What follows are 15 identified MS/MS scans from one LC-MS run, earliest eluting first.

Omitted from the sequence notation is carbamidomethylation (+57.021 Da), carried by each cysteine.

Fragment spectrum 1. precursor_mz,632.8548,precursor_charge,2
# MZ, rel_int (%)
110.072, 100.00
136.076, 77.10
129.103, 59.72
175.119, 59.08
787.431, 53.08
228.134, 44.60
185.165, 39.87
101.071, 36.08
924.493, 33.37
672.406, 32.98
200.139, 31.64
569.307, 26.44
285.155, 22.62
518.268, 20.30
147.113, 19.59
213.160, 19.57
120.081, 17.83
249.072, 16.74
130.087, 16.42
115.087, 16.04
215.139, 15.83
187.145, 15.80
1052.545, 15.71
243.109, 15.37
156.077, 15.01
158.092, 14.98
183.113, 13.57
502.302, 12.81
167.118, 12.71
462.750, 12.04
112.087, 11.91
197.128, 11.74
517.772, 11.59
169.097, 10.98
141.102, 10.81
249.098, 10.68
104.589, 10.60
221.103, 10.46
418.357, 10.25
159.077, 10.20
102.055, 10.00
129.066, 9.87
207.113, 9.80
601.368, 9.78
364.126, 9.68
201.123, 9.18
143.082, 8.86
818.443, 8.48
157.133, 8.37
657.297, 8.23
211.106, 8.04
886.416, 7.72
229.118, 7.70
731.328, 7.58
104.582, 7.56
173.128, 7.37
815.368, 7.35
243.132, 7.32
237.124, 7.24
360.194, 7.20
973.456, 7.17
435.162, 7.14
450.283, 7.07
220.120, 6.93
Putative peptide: IVQHDAVEVVR
Certainty: 0.99
Backbone bonds with an ion: 7 of 10
Organism: Bordetella bronchiseptica
Fragment assignments: 101.071 [immonium Q]; 102.055 [immonium E]; 110.072 [immonium H]; 112.087 [immonium R-NH3]; 158.092 [y1-NH3]; 175.119 [y1]; 185.165 [a2]; 213.160 [b2]; 462.750 [y8²⁺]; 502.302 [y4]; 517.772 [y9-H2O²⁺]; 518.268 [y9-NH3²⁺]; 601.368 [y5]; 672.406 [y6]; 787.431 [y7]; 924.493 [y8]; 1052.545 [y9]

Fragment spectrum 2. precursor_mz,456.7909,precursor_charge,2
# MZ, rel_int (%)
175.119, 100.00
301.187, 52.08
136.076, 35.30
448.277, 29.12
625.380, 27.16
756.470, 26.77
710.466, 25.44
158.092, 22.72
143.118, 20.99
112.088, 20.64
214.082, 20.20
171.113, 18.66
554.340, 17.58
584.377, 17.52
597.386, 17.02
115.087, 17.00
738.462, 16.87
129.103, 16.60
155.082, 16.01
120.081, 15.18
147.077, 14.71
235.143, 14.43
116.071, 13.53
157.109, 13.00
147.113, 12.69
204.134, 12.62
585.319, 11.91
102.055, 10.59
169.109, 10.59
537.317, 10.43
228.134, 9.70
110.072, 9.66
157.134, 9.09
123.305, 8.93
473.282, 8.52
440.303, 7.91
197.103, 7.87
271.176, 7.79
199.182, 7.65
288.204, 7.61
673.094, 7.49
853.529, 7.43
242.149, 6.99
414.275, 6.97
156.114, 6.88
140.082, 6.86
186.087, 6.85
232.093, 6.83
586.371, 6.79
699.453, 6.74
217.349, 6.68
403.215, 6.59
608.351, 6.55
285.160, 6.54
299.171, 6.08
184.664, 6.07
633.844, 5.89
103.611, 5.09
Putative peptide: RGILNALR
Certainty: 0.99
Backbone bonds with an ion: 7 of 7
Organism: Bordetella bronchiseptica
Fragment assignments: 112.088 [immonium R-NH3]; 157.109 [y1-H2O]; 158.092 [y1-NH3]; 175.119 [y1]; 197.103 [b2-NH3]; 271.176 [y2-NH3]; 288.204 [y2]; 299.171 [int(LNA)]; 440.303 [b4]; 448.277 [precursor-NH3²⁺]; 473.282 [y4]; 537.317 [b5-NH3]; 554.340 [b5]; 586.371 [y5]; 597.386 [a6]; 608.351 [b6-NH3]; 625.380 [b6]; 699.453 [y6]; 710.466 [a7]; 738.462 [b7]; 756.470 [y7]

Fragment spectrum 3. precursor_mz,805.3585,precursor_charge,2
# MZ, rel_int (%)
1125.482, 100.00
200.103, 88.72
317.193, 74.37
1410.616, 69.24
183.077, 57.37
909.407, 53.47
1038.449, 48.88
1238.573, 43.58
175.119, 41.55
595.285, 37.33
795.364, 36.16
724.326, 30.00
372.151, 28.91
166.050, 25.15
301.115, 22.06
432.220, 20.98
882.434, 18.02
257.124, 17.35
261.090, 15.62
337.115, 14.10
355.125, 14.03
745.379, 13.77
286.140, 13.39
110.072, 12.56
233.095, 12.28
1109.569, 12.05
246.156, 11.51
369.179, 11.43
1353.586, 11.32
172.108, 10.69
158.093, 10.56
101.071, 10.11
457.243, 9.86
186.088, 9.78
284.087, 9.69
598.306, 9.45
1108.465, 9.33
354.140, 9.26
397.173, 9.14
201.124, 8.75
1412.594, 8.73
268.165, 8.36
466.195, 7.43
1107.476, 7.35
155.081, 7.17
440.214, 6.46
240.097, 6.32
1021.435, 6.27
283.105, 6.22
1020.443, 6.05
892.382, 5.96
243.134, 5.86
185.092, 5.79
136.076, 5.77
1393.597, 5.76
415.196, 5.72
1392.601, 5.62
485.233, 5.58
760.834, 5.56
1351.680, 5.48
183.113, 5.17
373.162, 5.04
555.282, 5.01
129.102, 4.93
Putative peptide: AQGDLSENAEYDAAR
Certainty: 0.99
Backbone bonds with an ion: 13 of 14
Organism: Bordetella bronchiseptica
Fragment assignments: 101.071 [immonium Q]; 136.076 [immonium Y]; 158.093 [y1-NH3]; 172.108 [a2]; 175.119 [y1]; 183.077 [b2-NH3]; 183.113 [int(LS-H2O)]; 186.088 [int(QG)]; 200.103 [b2]; 201.124 [int(LS)]; 240.097 [b3-NH3]; 246.156 [y2]; 257.124 [b3]; 286.140 [int(GDL)]; 301.115 [int(QGD)]; 317.193 [y3]; 354.140 [b4-H2O]; 355.125 [b4-NH3]; 372.151 [b4]; 415.196 [y4-NH3]; 432.220 [y4]; 457.243 [a5]; 485.233 [b5]; 595.285 [y5]; 724.326 [y6]; 760.834 [y14-H2O²⁺]; 795.364 [y7]; 892.382 [y8-NH3]; 909.407 [y8]; 1020.443 [y9-H2O]; 1038.449 [y9]; 1107.476 [y10-H2O]; 1108.465 [y10-NH3]; 1125.482 [y10]; 1238.573 [y11]; 1353.586 [y12]; 1392.601 [y13-H2O]; 1393.597 [y13-NH3]; 1410.616 [y13]

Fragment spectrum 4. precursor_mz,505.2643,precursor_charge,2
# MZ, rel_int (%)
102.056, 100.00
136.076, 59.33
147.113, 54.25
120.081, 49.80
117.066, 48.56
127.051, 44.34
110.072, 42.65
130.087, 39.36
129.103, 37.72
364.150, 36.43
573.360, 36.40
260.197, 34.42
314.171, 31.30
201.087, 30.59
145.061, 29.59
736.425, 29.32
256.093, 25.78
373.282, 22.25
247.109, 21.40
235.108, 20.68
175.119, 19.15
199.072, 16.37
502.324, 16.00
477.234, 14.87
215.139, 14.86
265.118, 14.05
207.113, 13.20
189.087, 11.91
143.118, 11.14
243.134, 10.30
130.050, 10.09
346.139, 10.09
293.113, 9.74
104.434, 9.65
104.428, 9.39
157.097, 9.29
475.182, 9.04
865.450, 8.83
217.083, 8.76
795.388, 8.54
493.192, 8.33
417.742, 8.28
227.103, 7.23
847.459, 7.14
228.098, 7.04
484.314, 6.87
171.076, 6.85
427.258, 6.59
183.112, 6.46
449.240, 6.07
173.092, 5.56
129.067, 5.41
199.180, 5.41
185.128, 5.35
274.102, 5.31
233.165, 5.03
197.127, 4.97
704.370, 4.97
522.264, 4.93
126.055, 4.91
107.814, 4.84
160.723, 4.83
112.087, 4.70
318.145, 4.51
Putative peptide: GSEYAELLK
Certainty: 0.99
Backbone bonds with an ion: 7 of 8
Organism: Bordetella bronchiseptica
Fragment assignments: 102.056 [immonium E]; 117.066 [a2]; 127.051 [b2-H2O]; 129.103 [y1-H2O]; 130.087 [y1-NH3]; 136.076 [immonium Y]; 145.061 [b2]; 147.113 [y1]; 256.093 [b3-H2O]; 260.197 [y2]; 274.102 [b3]; 314.171 [int(AEL)]; 346.139 [int(EYA-H2O)]; 364.150 [int(EYA)]; 373.282 [y3]; 427.258 [int(AELL)]; 477.234 [int(YAEL)]; 484.314 [y4-H2O]; 493.192 [int(EYAE)]; 502.324 [y4]; 573.360 [y5]; 736.425 [y6]; 847.459 [y7-H2O]

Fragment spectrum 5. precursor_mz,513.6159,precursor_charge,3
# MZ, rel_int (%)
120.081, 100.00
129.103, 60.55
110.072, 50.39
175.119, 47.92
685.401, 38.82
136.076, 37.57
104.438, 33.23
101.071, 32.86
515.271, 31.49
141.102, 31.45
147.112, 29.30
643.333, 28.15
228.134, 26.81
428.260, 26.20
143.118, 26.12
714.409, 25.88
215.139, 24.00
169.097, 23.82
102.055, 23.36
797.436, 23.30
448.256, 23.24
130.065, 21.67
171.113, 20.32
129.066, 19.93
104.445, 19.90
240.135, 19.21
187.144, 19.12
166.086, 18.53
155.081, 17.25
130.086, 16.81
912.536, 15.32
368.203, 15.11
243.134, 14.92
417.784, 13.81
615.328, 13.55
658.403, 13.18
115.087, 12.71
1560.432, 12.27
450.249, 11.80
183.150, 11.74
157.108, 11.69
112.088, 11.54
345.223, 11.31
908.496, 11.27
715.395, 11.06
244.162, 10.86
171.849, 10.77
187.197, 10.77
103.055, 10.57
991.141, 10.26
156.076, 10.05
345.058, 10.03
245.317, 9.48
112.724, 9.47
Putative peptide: RGPGFQVPFAHAVR
Certainty: 0.90
Backbone bonds with an ion: 6 of 13
Organism: Bordetella bronchiseptica
Fragment assignments: 101.071 [immonium Q]; 110.072 [immonium H]; 112.088 [immonium R-NH3]; 120.081 [immonium F]; 157.108 [y1-H2O]; 175.119 [y1]; 345.223 [y3]; 368.203 [b4]; 515.271 [b5]; 643.333 [b6]; 797.436 [y7]

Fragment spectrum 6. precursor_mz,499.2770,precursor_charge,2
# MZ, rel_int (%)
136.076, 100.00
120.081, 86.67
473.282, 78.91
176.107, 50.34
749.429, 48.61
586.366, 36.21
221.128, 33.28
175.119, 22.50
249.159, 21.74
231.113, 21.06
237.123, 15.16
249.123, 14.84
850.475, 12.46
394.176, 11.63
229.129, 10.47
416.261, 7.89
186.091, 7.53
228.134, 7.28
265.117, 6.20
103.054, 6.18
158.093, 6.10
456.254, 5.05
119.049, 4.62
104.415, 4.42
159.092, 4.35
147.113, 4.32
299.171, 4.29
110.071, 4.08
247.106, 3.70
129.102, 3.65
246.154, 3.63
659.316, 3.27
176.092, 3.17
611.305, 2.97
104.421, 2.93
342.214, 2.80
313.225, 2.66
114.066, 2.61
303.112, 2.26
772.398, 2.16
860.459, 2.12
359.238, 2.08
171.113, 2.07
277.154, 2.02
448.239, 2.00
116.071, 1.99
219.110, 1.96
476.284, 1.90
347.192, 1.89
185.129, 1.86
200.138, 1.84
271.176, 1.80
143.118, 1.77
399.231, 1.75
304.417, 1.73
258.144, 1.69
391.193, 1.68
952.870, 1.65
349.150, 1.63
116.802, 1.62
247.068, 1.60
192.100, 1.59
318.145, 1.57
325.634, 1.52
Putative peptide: FTYIGGIAR
Certainty: 0.99
Backbone bonds with an ion: 8 of 8
Organism: Bordetella bronchiseptica
Fragment assignments: 120.081 [immonium F]; 136.076 [immonium Y]; 143.118 [int(IG-CO)]; 158.093 [y1-NH3]; 171.113 [int(IG)]; 175.119 [y1]; 185.129 [int(IA)]; 221.128 [a2]; 228.134 [int(IGG)]; 229.129 [y2-NH3]; 231.113 [b2-H2O]; 237.123 [int(TY-CO)]; 246.154 [y2]; 247.106 [int(TY-H2O)]; 249.123 [b2]; 249.159 [int(YI-CO)]; 265.117 [int(TY)]; 277.154 [int(YI)]; 299.171 [int(GGIA)]; 342.214 [y3-NH3]; 359.238 [y3]; 394.176 [b3-H2O]; 399.231 [y4-NH3]; 416.261 [y4]; 456.254 [y5-NH3]; 473.282 [y5]; 586.366 [y6]; 749.429 [y7]; 850.475 [y8]

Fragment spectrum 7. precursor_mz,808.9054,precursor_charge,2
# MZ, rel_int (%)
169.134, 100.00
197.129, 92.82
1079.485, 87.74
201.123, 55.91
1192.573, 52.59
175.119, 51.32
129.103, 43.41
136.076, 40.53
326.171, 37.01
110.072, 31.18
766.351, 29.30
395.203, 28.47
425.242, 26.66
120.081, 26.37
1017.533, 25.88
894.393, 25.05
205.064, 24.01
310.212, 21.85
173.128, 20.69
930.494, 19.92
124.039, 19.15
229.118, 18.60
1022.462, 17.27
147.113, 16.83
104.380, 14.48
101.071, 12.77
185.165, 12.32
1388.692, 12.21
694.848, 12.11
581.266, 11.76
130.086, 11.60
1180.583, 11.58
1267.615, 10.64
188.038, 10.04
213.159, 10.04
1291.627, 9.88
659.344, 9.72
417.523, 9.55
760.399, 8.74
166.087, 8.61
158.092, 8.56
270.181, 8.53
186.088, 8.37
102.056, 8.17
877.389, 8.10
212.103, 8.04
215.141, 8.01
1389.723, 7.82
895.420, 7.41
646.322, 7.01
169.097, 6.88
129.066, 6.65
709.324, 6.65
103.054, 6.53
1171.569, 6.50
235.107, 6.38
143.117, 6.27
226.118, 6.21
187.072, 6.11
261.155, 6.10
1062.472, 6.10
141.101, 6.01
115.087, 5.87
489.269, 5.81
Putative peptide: DLPVLGQQGQGEGYR
Certainty: 0.99
Backbone bonds with an ion: 10 of 14
Organism: Bordetella bronchiseptica
Fragment assignments: 101.071 [immonium Q]; 102.056 [immonium E]; 136.076 [immonium Y]; 158.092 [y1-NH3]; 169.134 [int(PV-CO)]; 175.119 [y1]; 185.165 [int(VL-CO)]; 186.088 [int(GQ)]; 187.072 [int(GE)]; 197.129 [int(PV)]; 201.123 [a2]; 213.159 [int(VL)]; 229.118 [b2]; 270.181 [int(VLG)]; 310.212 [int(LPV)]; 326.171 [b3]; 395.203 [y3]; 425.242 [b4]; 581.266 [y5]; 646.322 [y12²⁺]; 694.848 [y13²⁺]; 709.324 [y6]; 766.351 [y7]; 877.389 [y8-NH3]; 1022.462 [y9]; 1062.472 [y10-NH3]; 1079.485 [y10]; 1192.573 [y11]; 1291.627 [y12]; 1388.692 [y13]

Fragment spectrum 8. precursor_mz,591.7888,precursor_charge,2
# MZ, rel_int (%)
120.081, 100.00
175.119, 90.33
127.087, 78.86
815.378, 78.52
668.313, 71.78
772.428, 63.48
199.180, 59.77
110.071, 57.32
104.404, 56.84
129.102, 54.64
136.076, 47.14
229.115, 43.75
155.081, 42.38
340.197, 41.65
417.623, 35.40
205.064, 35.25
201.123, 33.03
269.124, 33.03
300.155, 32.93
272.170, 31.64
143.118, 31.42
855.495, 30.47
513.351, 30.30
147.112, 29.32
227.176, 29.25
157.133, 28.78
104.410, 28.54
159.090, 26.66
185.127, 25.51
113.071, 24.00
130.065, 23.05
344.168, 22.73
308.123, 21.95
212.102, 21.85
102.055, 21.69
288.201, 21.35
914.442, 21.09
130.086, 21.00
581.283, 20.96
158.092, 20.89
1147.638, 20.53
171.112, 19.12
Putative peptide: GPNVFSGYWR
Certainty: 0.99
Backbone bonds with an ion: 6 of 9
Organism: Bordetella bronchiseptica
Fragment assignments: 120.081 [immonium F]; 127.087 [a2]; 136.076 [immonium Y]; 155.081 [b2]; 158.092 [y1-NH3]; 159.090 [immonium W]; 175.119 [y1]; 212.102 [int(PN)]; 269.124 [b3]; 308.123 [int(SGY)]; 344.168 [y2-NH3]; 581.283 [y4]; 668.313 [y5]; 815.378 [y6]; 914.442 [y7]

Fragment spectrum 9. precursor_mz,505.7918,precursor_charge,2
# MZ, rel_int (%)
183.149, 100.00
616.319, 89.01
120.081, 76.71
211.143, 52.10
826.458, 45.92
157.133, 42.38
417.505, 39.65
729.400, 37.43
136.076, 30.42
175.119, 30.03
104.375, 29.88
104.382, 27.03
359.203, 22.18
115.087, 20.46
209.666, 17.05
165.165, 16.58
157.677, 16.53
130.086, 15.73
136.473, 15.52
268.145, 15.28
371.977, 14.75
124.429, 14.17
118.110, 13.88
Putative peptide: ALPLAWSPR
Certainty: 0.99
Backbone bonds with an ion: 5 of 8
Organism: Bordetella bronchiseptica
Fragment assignments: 157.133 [a2]; 175.119 [y1]; 359.203 [y3]; 616.319 [y5]; 729.400 [y6]; 826.458 [y7]

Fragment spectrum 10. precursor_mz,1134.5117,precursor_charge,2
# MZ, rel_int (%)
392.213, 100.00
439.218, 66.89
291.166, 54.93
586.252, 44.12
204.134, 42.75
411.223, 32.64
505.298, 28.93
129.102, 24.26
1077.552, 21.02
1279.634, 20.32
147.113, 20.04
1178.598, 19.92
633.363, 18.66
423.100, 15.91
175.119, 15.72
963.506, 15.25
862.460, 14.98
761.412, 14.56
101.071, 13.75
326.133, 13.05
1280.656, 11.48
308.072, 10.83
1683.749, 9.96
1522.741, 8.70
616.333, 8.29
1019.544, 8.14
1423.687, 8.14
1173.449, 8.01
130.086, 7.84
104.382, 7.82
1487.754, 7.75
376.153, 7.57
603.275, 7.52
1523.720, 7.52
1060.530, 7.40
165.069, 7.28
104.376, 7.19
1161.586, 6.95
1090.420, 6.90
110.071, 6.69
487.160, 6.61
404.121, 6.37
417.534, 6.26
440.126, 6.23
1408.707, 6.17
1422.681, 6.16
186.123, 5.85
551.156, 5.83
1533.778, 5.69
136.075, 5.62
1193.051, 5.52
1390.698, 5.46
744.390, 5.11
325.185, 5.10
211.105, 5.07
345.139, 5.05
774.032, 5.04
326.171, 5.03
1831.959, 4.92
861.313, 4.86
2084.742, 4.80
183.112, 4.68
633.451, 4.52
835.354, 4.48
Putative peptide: (-17.03)-QVDLM(+15.99)CDQTTNTTQQITSGK
Certainty: 0.99
Backbone bonds with an ion: 18 of 19
Organism: Bordetella bronchiseptica
Fragment assignments: 101.071 [immonium Q]; 129.102 [y1-H2O]; 130.086 [y1-NH3]; 147.113 [y1]; 183.112 [a2]; 186.123 [y2-H2O]; 204.134 [y2]; 211.105 [b2]; 291.166 [y3]; 308.072 [int(M(+15.99)C)]; 326.133 [b3]; 345.139 [int(DQT)]; 376.153 [int(DLM(+15.99))]; 392.213 [y4]; 404.121 [int(CDQ)]; 411.223 [a4]; 423.100 [int(M(+15.99)CD)]; 439.218 [b4]; 505.298 [y5]; 551.156 [int(M(+15.99)CDQ)]; 586.252 [b5]; 616.333 [y6-NH3]; 633.363 [y6]; 744.390 [y7-NH3]; 761.412 [y7]; 861.313 [b7]; 862.460 [y8]; 963.506 [y9]; 1060.530 [y10-NH3]; 1077.552 [y10]; 1090.420 [b9]; 1161.586 [y11-NH3]; 1173.449 [b10-H2O]; 1178.598 [y11]; 1279.634 [y12]; 1390.698 [y13-NH3]; 1522.741 [y14]

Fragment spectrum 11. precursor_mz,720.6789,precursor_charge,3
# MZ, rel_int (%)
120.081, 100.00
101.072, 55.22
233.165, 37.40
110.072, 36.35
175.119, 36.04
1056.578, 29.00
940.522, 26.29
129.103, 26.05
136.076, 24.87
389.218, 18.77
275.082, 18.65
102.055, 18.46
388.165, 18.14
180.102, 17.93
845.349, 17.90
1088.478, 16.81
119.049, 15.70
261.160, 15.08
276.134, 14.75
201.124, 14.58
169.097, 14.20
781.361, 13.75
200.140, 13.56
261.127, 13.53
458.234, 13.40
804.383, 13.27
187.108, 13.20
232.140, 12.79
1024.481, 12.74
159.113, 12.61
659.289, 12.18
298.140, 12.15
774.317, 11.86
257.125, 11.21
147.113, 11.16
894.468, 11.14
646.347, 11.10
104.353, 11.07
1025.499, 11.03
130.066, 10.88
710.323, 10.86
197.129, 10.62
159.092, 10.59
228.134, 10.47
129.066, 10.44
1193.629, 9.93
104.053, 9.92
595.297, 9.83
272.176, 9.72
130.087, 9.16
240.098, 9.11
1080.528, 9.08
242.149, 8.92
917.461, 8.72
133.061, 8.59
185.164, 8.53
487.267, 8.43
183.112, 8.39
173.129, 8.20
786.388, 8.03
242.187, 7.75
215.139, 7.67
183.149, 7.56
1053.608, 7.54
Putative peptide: LFQWLQQQGSVADAEM(+15.99)HR
Certainty: 0.90
Backbone bonds with an ion: 7 of 17
Organism: Bordetella bronchiseptica
Fragment assignments: 101.072 [immonium Q]; 102.055 [immonium E]; 104.053 [immonium M]; 110.072 [immonium H]; 120.081 [immonium F]; 159.092 [immonium W]; 175.119 [y1]; 233.165 [a2]; 261.160 [b2]; 389.218 [b3]; 595.297 [y5-CH4SO]; 659.289 [y5]; 710.323 [y6-CH4SO]; 774.317 [y6]; 781.361 [y7-CH4SO]; 845.349 [y7]; 1024.481 [y10-CH4SO]; 1088.478 [y10]

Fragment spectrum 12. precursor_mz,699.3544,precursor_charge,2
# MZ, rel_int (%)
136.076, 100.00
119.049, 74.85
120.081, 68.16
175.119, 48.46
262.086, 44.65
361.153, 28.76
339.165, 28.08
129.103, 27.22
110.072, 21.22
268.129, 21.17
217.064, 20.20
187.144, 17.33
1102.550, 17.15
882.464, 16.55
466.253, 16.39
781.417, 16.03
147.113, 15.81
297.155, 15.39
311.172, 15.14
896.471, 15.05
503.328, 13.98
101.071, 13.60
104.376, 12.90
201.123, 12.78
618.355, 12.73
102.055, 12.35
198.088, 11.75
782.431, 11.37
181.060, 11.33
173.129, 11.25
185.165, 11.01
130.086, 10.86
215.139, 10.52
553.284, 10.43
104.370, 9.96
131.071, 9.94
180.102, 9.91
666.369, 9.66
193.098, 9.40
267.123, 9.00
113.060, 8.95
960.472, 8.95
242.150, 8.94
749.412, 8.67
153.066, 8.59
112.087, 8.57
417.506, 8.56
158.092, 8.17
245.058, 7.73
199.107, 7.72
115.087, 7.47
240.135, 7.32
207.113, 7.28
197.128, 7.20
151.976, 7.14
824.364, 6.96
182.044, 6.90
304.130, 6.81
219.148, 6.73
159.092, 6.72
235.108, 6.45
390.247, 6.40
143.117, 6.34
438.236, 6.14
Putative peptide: (-17.03)-QGVAVFM(+15.99)LSPHGR
Certainty: 0.99
Backbone bonds with an ion: 7 of 12
Organism: Bordetella bronchiseptica
Fragment assignments: 101.071 [immonium Q]; 110.072 [immonium H]; 112.087 [immonium R-NH3]; 120.081 [immonium F]; 158.092 [y1-NH3]; 175.119 [y1]; 240.135 [a3]; 268.129 [b3]; 311.172 [a4]; 339.165 [b4]; 438.236 [b5]; 466.253 [y4]; 553.284 [y5]; 666.369 [y6]; 896.471 [y8-CH4SO]; 960.472 [y8]

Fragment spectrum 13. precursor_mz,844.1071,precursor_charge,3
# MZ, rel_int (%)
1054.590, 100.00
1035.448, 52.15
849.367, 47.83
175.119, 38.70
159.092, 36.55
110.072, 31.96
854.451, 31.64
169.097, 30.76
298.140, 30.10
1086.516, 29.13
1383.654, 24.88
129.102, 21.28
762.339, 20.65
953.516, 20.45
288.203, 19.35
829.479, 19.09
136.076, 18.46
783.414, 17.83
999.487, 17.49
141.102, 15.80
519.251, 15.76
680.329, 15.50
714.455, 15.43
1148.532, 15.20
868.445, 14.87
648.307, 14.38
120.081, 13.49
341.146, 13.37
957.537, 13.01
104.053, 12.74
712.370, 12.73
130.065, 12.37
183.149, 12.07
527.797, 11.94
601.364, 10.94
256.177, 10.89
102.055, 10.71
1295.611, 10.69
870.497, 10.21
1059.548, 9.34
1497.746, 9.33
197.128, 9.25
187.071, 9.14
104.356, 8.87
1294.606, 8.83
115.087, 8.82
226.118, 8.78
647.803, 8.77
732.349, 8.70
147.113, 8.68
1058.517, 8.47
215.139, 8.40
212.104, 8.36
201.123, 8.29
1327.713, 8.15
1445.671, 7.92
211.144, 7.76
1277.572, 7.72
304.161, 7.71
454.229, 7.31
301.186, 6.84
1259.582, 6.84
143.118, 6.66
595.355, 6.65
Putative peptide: LPNTHLVM(+15.99)HGSSSVPQDLLAEIR
Certainty: 0.90
Backbone bonds with an ion: 10 of 22
Organism: Bordetella bronchiseptica
Fragment assignments: 102.055 [immonium E]; 104.053 [immonium M]; 110.072 [immonium H]; 175.119 [y1]; 183.149 [a2]; 211.144 [b2]; 288.203 [y2]; 301.186 [y5²⁺]; 341.146 [int(PQD)]; 454.229 [int(PQDL)]; 527.797 [y9²⁺]; 601.364 [y5]; 680.329 [b13-H2O²⁺]; 714.455 [y6]; 829.479 [y7]; 957.537 [y8]; 1054.590 [y9]; 1059.548 [b9]; 1327.713 [y12]
Probable second peptide in the scan: RVPLEESGMSPAEIWSNESQER, charge 3, m/z 844.40; its peaks: 256.177 [b2]; 304.161 [y2]; 519.251 [y4]; 595.355 [b5]; 762.339 [y6]; 849.367 [y7]; 999.487 [b9]; 1035.448 [y8]; 1148.532 [y9]; 1277.572 [y10]; 1383.654 [b13]; 1445.671 [y12]

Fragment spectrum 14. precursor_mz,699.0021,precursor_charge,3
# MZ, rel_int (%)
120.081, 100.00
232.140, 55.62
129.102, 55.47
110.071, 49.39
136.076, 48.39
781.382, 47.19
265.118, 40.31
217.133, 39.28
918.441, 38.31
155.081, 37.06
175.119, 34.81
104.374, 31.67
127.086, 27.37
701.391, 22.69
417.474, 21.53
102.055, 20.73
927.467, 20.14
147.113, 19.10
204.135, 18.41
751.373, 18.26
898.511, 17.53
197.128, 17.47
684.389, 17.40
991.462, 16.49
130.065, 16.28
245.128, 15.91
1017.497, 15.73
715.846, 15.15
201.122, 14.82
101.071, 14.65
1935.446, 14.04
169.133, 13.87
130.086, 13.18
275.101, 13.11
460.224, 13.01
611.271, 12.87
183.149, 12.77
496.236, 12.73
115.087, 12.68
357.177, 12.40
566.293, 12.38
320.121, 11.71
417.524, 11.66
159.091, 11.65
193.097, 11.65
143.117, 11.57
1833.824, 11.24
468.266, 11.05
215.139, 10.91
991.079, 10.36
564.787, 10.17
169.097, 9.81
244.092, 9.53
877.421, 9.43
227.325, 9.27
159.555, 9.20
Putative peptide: EYGPFAGVEQVHGLTYDGR
Certainty: 0.90
Backbone bonds with an ion: 8 of 18
Organism: Bordetella bronchiseptica
Fragment assignments: 101.071 [immonium Q]; 102.055 [a1]; 110.071 [immonium H]; 120.081 [immonium F]; 127.086 [int(GP-CO)]; 136.076 [immonium Y]; 155.081 [int(GP)]; 175.119 [y1]; 197.128 [int(LT-H2O)]; 215.139 [int(LT)]; 217.133 [int(PF-CO)]; 232.140 [y2]; 245.128 [int(PF)]; 265.118 [a2]; 275.101 [b2-H2O]; 357.177 [int(VEQ)]; 611.271 [y5]; 715.846 [y13²⁺]; 751.373 [y14²⁺]; 781.382 [y7]; 918.441 [y8]; 1017.497 [y9]

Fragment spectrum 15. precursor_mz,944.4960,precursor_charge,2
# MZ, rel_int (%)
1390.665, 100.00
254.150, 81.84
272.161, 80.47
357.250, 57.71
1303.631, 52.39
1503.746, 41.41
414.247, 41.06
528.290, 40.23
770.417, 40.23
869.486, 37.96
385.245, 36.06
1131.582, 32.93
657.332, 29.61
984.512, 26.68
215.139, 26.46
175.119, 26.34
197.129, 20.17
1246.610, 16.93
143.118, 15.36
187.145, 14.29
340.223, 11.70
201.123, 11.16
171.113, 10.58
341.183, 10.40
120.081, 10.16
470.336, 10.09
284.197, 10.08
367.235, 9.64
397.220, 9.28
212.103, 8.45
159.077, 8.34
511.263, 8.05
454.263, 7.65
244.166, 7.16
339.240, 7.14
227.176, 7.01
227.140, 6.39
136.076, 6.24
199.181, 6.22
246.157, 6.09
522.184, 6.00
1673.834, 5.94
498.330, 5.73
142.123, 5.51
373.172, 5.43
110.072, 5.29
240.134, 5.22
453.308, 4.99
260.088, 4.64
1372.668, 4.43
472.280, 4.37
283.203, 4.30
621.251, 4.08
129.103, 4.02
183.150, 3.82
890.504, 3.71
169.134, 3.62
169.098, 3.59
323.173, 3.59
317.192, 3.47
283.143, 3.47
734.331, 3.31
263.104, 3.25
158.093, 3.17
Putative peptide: LTGLLSGDFDVIENPAAR
Certainty: 0.99
Backbone bonds with an ion: 16 of 17
Organism: Bordetella bronchiseptica
Fragment assignments: 120.081 [immonium F]; 143.118 [int(GL-CO)]; 158.093 [y1-NH3]; 159.077 [int(TG)]; 169.098 [int(PA)]; 171.113 [int(GL)]; 175.119 [y1]; 187.145 [a2]; 197.129 [b2-H2O]; 199.181 [int(LL-CO)]; 201.123 [int(LS)]; 212.103 [int(NP)]; 215.139 [b2]; 227.176 [int(LL)]; 240.134 [int(PAA)]; 244.166 [a3]; 246.157 [y2]; 254.150 [b3-H2O]; 260.088 [int(SGD)]; 263.104 [int(DF)]; 272.161 [b3]; 283.143 [int(NPA)]; 284.197 [int(GLL)]; 317.192 [y3]; 357.250 [a4]; 367.235 [b4-H2O]; 373.172 [int(LSGD)]; 385.245 [b4]; 397.220 [y4-NH3]; 414.247 [y4]; 470.336 [a5]; 498.330 [b5]; 511.263 [y5-NH3]; 528.290 [y5]; 657.332 [y6]; 770.417 [y7]; 869.486 [y8]; 984.512 [y9]; 1131.582 [y10]; 1246.610 [y11]; 1303.631 [y12]; 1390.665 [y13]; 1503.746 [y14]

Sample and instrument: Taxonomy: Bordetella bronchiseptica. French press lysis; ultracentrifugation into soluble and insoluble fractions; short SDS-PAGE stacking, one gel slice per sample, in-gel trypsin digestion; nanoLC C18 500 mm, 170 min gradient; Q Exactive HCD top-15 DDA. Experimental condition: material: cells; medium: Stainer-Scholte medium. Protein digestion was performed with trypsin. Instrument: Q Exactive.